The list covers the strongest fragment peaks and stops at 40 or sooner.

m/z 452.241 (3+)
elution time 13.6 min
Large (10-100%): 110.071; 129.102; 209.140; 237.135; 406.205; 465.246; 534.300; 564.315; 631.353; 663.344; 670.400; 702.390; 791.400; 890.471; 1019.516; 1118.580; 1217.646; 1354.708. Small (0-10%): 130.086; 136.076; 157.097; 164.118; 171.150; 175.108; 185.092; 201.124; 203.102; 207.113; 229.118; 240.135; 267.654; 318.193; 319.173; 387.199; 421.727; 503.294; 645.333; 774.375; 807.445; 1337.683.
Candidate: HVVEVQEKSSGR
Est. probability: 99%
Molecular formula: C56H95N19O20
Share of listed intensity explained: 70%
Bonds covered: 9 of 11
Source protein: F-actin-capping protein subunit beta (CAPZB, P47756)
Residues: 152-163
Protein's organism: Homo sapiens
Neutral mass: 1353.701 Da
Residues whose order the peaks leave open: S10-R12
Ion assignments:
ion	m/z
immonium H	110.071
int(VE-CO)	201.124
a(2)	209.140
int(VE)	229.118
b(2)	237.135
y(5)(2+)	267.654
b(3)-H2O	318.193
y(3)	319.173
y(7)-H2O(2+)	387.199
y(4)	406.205
b(4)	465.246
y(5)	534.300
b(5)	564.315
y(6)-H2O	645.333
y(6)	663.344
y(7)-NH3	774.375
y(7)	791.400
y(8)	890.471
y(9)	1019.516
y(10)	1118.580
y(11)	1217.646
parent	1354.708

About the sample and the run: Sample: Homo sapiens. Conditions of this sample: material: primary tumor tissue (colon); clinical group: colorectal adenocarcinoma; extract: HLA class I peptides (W6/32 immunoprecipitation). These peptides were analyzed without prior protease digestion. Data acquired on Orbitrap Ascend.